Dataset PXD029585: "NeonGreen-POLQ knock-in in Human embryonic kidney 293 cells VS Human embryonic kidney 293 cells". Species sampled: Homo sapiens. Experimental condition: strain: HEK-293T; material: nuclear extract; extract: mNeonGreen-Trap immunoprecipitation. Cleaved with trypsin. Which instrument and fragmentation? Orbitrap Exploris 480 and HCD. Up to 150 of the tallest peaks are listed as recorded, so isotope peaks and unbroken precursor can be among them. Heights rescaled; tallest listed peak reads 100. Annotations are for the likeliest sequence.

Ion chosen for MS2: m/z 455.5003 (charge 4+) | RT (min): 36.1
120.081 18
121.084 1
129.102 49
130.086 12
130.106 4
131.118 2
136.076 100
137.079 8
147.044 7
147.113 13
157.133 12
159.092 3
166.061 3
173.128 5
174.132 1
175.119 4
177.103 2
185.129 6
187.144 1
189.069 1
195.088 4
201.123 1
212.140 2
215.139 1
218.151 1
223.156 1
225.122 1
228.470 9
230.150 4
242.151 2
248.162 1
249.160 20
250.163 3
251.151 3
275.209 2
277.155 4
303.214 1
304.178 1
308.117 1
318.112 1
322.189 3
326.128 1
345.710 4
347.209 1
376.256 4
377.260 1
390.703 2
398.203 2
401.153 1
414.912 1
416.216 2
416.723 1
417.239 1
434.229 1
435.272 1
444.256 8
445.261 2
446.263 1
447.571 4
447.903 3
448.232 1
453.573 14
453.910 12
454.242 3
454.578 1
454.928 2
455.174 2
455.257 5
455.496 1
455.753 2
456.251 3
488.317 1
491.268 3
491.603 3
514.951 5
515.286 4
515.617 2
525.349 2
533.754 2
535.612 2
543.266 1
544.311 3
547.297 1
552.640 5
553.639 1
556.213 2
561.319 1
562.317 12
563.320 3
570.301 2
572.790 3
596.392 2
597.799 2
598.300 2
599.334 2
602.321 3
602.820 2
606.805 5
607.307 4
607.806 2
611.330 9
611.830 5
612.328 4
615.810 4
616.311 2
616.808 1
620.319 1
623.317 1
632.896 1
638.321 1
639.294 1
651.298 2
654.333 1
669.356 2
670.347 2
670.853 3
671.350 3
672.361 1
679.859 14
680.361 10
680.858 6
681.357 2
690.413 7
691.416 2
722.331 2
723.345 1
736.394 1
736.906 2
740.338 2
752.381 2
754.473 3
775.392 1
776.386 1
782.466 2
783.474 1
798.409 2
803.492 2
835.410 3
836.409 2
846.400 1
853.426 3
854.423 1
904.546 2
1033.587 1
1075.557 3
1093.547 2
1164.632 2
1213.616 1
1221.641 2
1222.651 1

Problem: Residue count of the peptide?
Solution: Residues: 16.

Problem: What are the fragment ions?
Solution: 147.113 = y1 +K | 275.209 = y2 +K | 376.256 = y3 +T | 562.317 = y5 +GE | 690.413 = y6 +K | 345.710 = y6^2 | 803.492 = y7 +L | 904.546 = y8 +T | 1033.587 = y9 +E | 1164.632 = y10 +M | 1221.641 = y11 +G | 611.330 = y11^2 | 679.859 = y12^2 +H | 453.573 = y12^3 | 736.394 = y13^2 +I | 491.268 = y13^3 | 514.951 = y14^3 +A | 552.640 = y15^3 +L | 277.155 = b2 +YL | 129.102 = y1-18 | 130.086 = y1-17 | 544.311 = y5-18 | 444.256 = y8-17^2 | 602.321 = y11-18^2 | 670.853 = y12-18^2 | 671.350 = y12-17^2 | 620.319 = b11-18^2 | 249.160 = a2 | 455.496 = prec^4 | 157.133 = internal-LA-28 | 185.129 = internal-LA | 187.144 = internal-TL-28 | 189.069 = internal-GM | 195.088 = internal-HG | 212.140 = internal-TK-18 | 215.139 = internal-TL | 223.156 = internal-IH-28 | 230.150 = internal-TK | 251.151 = internal-IH | 318.112 = internal-GME | 322.189 = internal-AIH | 326.128 = internal-HGM | 416.216 = internal-KGET | 435.272 = internal-LAIH | 136.076 = Y immonium | 130.106 = y1-18 M+1 | 137.079 = Y immonium M+1 | 250.163 = a2 M+1 | 377.260 = y3 M+1 | 453.910 = y12^3 M+1 | 454.242 = y12^3 M+2 | 454.578 = y12^3 M+3 | 491.603 = y13^3 M+1 | 515.286 = y14^3 M+1 | 515.617 = y14^3 M+2 | 563.320 = y5 M+1 | 602.820 = y11-18^2 M+1 | 611.830 = y11^2 M+1 | 612.328 = y11^2 M+2 | 680.361 = y12^2 M+1 | 680.858 = y12^2 M+2 | 681.357 = y12^2 M+3 | 691.416 = y6 M+1 | 1222.651 = y11 M+1

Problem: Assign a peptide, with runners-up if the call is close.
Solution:
  YLAIHGMETLKGETKK - 99%

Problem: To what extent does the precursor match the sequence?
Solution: The mass error is +0.6 ppm, as the calculated m/z is 455.5000.